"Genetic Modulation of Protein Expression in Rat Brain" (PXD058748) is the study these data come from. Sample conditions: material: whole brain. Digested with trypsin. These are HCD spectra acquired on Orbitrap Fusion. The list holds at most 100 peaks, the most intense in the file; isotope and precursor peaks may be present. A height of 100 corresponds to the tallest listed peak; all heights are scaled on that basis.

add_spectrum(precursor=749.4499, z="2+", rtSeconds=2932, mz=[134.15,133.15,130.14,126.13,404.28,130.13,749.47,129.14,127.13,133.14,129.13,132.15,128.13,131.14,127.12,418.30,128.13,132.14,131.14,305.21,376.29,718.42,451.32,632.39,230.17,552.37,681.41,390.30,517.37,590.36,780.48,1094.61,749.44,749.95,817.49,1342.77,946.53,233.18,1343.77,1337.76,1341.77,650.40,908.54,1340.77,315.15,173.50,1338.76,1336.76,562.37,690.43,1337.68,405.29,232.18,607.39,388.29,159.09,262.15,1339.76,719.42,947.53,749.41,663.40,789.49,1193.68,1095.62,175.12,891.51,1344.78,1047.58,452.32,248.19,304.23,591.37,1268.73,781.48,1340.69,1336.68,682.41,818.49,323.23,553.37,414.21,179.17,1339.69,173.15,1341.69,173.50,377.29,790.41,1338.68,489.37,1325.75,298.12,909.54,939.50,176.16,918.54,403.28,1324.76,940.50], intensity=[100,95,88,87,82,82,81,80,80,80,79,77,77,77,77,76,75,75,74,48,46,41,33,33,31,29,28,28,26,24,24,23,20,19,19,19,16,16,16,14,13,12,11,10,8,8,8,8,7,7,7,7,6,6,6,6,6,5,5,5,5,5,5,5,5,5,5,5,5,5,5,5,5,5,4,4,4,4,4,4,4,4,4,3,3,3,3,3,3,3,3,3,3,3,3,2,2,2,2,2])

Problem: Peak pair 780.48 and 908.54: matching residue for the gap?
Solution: Gap: 128.06 | Match: glutamine (Q) | Residue mass: 128.06

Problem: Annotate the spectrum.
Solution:
ion	m/z
reporter	134.15
reporter	133.15
reporter	130.14
reporter	126.13
b1	404.28
reporter	130.13
reporter	129.14
reporter	127.13
reporter	133.14
reporter	129.13
reporter	132.15
reporter	128.13
reporter	131.14
reporter	127.12
reporter	128.13
reporter	132.14
reporter	131.14
intact tag	305.21
a1	376.29
b3	718.42
y1	451.32
y2	552.37
y3	681.41
b2	590.36
y4	780.48
y6	1094.61
p++	749.44
p++ iso1	749.95
b4	817.49
b5	946.53
y5	908.54
int WQ	315.15
a2	562.37
a3	690.43
b1 iso1	405.29
W immonium	159.09
b3 iso1	719.42
b5 iso1	947.53
y3-H2O	663.40
a4	789.49
y6 iso1	1095.62
y5-NH3	891.51
b6	1047.58
y1 iso1	452.32
b2 iso1	591.37
y4 iso1	781.48
y3 iso1	682.41
b4 iso1	818.49
y2 iso1	553.37
int WQV	414.21
a1 iso1	377.29
y5 iso1	909.54
a5	918.54

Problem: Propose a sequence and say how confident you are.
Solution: [TMTpro]-VWQVETK[TMTpro]
Reliability: high
Other contenders: none

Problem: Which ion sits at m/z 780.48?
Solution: Identity of m/z 780.48: y4 - the last 4 residues (VETK), charge 1+.

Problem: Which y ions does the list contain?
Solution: y1, y2, y3, y4, y5 and y6.

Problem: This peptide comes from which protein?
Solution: Angio-associated, migratory cell protein (Aamp, G3V7V2), residues 161 to 167.